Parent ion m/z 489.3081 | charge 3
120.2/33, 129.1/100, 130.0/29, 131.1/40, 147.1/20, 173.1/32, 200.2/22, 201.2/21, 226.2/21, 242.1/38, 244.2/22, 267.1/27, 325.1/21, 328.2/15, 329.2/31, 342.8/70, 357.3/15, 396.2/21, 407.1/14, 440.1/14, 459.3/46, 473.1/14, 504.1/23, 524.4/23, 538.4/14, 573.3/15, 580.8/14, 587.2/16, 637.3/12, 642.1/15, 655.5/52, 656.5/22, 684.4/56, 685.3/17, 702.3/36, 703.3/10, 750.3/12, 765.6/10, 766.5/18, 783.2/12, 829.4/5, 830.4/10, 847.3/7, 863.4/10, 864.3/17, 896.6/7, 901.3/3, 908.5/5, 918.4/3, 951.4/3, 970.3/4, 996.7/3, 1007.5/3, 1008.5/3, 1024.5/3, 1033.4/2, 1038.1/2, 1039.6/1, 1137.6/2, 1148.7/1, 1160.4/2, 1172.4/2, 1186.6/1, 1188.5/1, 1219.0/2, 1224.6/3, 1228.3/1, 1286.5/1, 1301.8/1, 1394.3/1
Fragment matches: 242.1 is b2 | 328.2 is y6^2 | 329.2 is b3 | 459.3 is y4 | 655.5 is y6 | 656.5 is y6 M+1 | 766.5 is y7-NH3 | 896.6 is y8 | 908.5 is b8 | 1007.5 is b9 | 1024.5 is y9 | 1137.6 is y10 | 1224.6 is y11
Putative IDs:
1. LQSLQLQPVKAKL (prob. 99%)
Modifications: none
Elemental formula: C67H120N18O18
Cleavages seen: 7 of 12
Measured neutral mass: 1464.902 Da
Order taken from the database: L1-Q2, L6-Q7, K10-L13

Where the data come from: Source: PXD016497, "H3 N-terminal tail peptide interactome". The sample was obtained from Xenopus laevis. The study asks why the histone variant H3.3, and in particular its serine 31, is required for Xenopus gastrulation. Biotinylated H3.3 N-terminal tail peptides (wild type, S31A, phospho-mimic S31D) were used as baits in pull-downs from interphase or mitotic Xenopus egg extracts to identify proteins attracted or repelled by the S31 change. Recorded for this sample: material: egg extract; extract: biotinylated H3.3 N-terminal tail peptide pull-down, streptavidin beads. The protein sample was treated with trypsin for digestion. Fragmentation was carried out by HCD, with Orbitrap Fusion as the instrument. Low-resolution MS/MS; allow 0.5 m/z on fragment masses.